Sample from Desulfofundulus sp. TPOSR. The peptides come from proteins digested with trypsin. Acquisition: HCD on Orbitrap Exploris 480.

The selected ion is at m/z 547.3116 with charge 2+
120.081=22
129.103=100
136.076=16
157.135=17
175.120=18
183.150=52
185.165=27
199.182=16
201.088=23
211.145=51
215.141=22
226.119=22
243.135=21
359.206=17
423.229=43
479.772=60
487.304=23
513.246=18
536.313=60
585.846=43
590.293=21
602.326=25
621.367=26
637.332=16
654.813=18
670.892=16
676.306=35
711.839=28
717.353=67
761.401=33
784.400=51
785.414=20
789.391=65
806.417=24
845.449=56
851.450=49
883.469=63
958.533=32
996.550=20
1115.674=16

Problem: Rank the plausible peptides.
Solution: PLVFFDTVR
Conf.: probable
Next best: -

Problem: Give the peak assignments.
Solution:
Imm-F: 120.081
y1: 175.120
a2: 183.150
b2: 211.145
y5: 637.332
y6: 784.400
y7: 883.469
y8: 996.550